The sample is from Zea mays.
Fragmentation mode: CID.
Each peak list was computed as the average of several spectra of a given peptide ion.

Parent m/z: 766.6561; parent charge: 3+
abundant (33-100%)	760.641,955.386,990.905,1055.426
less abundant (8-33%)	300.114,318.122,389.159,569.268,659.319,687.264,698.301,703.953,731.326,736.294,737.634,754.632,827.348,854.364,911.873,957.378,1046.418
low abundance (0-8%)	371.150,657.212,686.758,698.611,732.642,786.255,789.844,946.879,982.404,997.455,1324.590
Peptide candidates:
#1 STEASDMDHPTEAVEEMYQK	99%
Mods: none; Explained intensity: 89%; Backbone bonds with an ion: 13 of 19; Residues whose order the peaks leave open: M7-D8, P10-E12, M17-K20
Peaks accounted for: 1055.426: y(18)++; 990.905: y(17)++; 955.386: y(16)++; 760.641: prec-H2O+++; 827.348: y(6); 300.114: b(3)-H2O; 911.873: y(15)++; 698.301: y(5); 389.159: b(4); 1046.418: y(18)-H2O++; 703.953: y(18)+++; 318.122: b(3); 731.326: y(12)++; 854.364: y(14)++; 737.634: y(19)+++; 687.264: b(13)++ isotope; 736.294: b(14)++; 569.268: y(4); 371.150: b(4)-H2O; 1324.590: y(11); 686.758: b(13)++; 997.455: y(8); 946.879: y(16)-NH3++